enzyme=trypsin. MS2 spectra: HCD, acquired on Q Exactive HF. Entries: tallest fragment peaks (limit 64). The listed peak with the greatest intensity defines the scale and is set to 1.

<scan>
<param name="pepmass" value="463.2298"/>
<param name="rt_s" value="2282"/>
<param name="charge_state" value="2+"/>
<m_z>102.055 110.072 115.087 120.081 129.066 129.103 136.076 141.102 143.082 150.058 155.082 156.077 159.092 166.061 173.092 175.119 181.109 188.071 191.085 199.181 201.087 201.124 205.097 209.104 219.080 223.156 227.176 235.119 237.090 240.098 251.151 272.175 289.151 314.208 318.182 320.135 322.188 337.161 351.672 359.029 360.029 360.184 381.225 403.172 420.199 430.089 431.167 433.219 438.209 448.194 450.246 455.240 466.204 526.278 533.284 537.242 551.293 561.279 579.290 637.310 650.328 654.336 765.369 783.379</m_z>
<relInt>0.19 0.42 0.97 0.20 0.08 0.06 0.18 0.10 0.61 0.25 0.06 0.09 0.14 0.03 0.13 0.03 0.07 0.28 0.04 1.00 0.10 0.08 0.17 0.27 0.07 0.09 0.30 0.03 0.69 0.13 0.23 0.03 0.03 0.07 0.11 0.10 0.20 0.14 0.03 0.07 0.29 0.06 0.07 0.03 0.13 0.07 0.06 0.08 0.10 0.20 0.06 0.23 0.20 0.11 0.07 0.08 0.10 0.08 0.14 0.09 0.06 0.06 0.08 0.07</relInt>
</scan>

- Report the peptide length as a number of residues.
  Residues: 8.

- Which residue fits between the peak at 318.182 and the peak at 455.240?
  Taking the difference yields 137.058, in agreement with histidine (H), residue mass 137.059.

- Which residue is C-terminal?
  Tryptophan [W].

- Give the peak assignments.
  205.097 y1 | 318.182 y2 | 455.240 y3 | 526.278 y4 | 654.336 y5 | 783.379 y6 | 143.082 b2 | 637.310 y5-NH3 | 765.369 y6-H2O | 115.087 a2 | 322.188 int AHL | 337.161 int QAH | 450.246 int QAHL | 466.204 int EQAH | 102.055 Imm-E | 110.072 Imm-H | 159.092 Imm-W

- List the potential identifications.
  AAEQAHLW, confident, 99%

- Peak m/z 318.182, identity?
  m/z 318.182 is labelled y2, which refers to the last 2 residues (LW), charge 1+.

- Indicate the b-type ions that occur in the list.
  b2.

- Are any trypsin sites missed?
  No missed cleavages.